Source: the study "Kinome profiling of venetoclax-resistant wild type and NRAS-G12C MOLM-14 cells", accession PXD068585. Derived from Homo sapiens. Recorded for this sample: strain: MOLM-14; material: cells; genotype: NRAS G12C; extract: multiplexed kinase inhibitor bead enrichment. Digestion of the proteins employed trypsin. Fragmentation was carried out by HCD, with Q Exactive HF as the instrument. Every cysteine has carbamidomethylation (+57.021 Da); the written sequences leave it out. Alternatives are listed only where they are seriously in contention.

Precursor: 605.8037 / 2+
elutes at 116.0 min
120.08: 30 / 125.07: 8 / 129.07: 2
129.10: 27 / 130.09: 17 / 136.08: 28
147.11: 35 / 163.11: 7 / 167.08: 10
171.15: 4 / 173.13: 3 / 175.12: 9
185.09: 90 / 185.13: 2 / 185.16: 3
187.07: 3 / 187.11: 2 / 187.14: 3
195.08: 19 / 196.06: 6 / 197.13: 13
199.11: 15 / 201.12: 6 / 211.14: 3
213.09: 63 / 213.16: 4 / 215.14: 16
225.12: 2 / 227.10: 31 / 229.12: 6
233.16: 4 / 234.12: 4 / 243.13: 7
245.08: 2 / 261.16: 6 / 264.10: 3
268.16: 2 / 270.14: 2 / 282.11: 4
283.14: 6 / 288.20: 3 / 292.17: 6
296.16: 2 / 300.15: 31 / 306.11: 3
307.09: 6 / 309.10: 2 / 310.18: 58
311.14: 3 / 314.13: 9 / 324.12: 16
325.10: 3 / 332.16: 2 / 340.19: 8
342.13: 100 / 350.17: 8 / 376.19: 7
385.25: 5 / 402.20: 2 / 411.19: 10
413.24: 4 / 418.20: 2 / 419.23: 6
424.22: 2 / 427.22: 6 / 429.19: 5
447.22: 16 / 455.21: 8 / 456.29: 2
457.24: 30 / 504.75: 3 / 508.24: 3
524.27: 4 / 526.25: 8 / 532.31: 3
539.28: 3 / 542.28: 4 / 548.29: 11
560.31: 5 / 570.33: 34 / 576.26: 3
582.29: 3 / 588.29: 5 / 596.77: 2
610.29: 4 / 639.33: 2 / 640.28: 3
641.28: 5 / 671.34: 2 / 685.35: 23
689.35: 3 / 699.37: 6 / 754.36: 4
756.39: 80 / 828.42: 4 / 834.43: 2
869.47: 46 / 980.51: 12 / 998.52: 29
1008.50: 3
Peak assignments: 120.08 -> imm(F), 129.10 -> y1-H2O, 130.09 -> y1-NH3, 136.08 -> imm(Y), 147.11 -> y1, 185.09 -> a2, 185.13 -> internal IA, 187.07 -> internal AD, 195.08 -> b2-H2O, 199.11 -> internal PE-CO, 201.12 -> internal DL-CO, 213.09 -> b2, 215.14 -> internal EI-CO, 225.12 -> internal EI-H2O, 227.10 -> internal PE, 229.12 -> internal DL, 233.16 -> internal LF-CO, 243.13 -> internal EI, 261.16 -> internal LF, 283.14 -> internal FY-CO, 292.17 -> y2-H2O, 300.15 -> internal IAD, 310.18 -> y2, 311.14 -> internal FY, 314.13 -> a3, 324.12 -> b3-H2O, 340.19 -> internal PEI, 342.13 -> b3, 376.19 -> internal DLF, 413.24 -> internal IADL, 424.22 -> internal LFY, 427.22 -> a4, 429.19 -> internal EIAD, 447.22 -> internal ADLF, 455.21 -> b4, 457.24 -> y3, 508.24 -> b5-H2O, 526.25 -> b5, 539.28 -> y9-H2O^2+, 548.29 -> y9^2+, 570.33 -> y4, 639.33 -> internal PEIADL, 641.28 -> b6, 685.35 -> y5, 754.36 -> b7, 756.39 -> y6, 869.47 -> y7, 980.51 -> y8-H2O, 998.52 -> y8
Top hit: DPEIADLFYK [very strong, 99%]
Elemental formula: C57H83N11O18
Protein: Serine/threonine-protein kinase TAO3 (TAOK3, Q9H2K8)
Measured neutral mass: 1209.593 Da